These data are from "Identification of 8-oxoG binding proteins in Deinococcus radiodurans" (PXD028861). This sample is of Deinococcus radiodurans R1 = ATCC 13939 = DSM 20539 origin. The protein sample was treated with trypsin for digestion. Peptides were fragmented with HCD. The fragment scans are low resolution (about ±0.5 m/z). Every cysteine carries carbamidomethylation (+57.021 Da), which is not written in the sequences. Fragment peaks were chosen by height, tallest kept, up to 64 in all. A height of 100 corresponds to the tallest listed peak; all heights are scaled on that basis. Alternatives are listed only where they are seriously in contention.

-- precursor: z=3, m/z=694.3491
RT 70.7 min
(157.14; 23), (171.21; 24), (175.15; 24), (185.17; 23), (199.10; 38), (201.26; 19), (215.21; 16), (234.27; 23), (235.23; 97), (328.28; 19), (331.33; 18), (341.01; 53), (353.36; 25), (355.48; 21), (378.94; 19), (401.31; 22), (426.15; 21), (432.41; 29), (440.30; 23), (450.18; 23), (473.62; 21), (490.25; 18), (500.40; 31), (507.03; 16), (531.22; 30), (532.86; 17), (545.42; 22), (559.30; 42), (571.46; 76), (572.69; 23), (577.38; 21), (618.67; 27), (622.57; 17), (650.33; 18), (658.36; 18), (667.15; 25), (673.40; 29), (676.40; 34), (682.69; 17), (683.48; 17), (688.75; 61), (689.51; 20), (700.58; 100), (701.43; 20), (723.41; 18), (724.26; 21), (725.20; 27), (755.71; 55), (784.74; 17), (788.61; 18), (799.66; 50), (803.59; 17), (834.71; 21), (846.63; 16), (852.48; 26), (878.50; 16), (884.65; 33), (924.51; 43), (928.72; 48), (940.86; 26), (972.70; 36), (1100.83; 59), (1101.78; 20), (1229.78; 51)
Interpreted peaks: 700.58 y6 | 235.23 b2 | 571.46 y5 | 688.75 precursor-H2O^3 | 1100.83 y10 | 755.71 b13^2 | 1229.78 y11 | 799.66 y7 | 928.72 y8 | 972.70 y17^2 | 500.40 y4 | 852.48 b7 | 175.15 y1 or b3^2 | 401.31 y3 | 577.38 b5 or b10^2 | 701.43 y6 13C | 1101.78 y10 13C | 201.26 y3^2 | 331.33 b3-H2O
Top hit: HPNEVM[+15.9949]KEGDEVEAVILR [0.99]
Modifications: oxidation on M6 | Theoretical neutral mass: 2080.0259 Da | Precursor mass error: -0.2 ppm | Backbone bonds with an ion: 10 of 17 | Measured neutral mass: 2080.025 Da | Stretches of unproven order: N3-K7, G9-D10, I16-R18